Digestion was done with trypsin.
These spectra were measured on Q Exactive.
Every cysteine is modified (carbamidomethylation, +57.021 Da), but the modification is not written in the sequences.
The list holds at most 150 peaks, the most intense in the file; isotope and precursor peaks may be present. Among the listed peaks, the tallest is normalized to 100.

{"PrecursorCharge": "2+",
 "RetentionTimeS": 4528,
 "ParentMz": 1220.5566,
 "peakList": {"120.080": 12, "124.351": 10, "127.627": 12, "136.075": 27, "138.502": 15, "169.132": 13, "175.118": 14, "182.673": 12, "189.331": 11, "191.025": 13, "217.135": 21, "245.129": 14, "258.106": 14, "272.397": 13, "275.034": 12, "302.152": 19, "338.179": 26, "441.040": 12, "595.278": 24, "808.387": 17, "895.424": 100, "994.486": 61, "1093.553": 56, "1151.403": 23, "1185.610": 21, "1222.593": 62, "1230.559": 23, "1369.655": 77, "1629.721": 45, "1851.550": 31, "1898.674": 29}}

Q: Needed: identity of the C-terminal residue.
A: R, arginine.

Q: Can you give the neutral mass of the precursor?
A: 2439.099 Da = 2 × (m/z − 1.00728).

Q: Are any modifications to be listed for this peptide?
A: The answer is no.

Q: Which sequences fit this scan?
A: IMGYSMQEMFEVVSNVQEYR (confident, 99%)

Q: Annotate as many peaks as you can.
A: 120.080 [imm(F)], 136.075 [imm(Y)], 175.118 [y1], 217.135 [a2], 245.129 [b2], 258.106 [QE internal], 302.152 [b3], 338.179 [y2], 595.278 [y4], 808.387 [y6], 895.424 [y7], 994.486 [y8], 1093.553 [y9], 1222.593 [y10], 1369.655 [y11]